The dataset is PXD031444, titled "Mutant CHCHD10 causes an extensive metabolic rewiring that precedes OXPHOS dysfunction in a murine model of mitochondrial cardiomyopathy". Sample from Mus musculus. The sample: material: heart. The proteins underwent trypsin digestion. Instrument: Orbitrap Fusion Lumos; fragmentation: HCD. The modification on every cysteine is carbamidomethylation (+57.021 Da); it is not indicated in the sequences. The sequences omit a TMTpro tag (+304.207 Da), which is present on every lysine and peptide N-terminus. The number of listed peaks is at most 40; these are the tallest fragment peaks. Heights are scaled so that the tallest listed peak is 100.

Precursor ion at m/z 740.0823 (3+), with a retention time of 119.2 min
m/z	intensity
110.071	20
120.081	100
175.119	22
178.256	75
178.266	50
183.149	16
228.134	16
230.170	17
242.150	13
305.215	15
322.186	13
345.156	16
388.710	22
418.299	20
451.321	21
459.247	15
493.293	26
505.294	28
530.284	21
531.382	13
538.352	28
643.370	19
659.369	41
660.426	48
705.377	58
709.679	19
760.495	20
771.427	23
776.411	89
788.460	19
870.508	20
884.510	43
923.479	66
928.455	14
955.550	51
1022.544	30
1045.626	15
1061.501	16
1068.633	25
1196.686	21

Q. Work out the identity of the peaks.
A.
110.071: immonium H
120.081: immonium F
175.119: y1
228.134: internal VQ
242.150: internal QI
305.215: tag ion
322.186: y2
459.247: y3
493.293: b2
530.284: y4
643.370: y5
705.377: b4
771.427: y6
776.411: b5
884.510: y7
923.479: b6
955.550: y8
1022.544: b7
1068.633: y9
1196.686: y10

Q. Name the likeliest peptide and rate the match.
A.
1) TSPDAFVQIALQLAHFR	99%

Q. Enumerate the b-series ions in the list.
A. b2, b4, b5, b6 and b7.

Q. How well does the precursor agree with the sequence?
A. The mass error is +0.9 ppm, as the calculated m/z is 740.0816.

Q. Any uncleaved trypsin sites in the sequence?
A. Missed cleavages: none.

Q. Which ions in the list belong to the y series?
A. y1, y2, y3, y4, y5, y6, y7, y8, y9 and y10.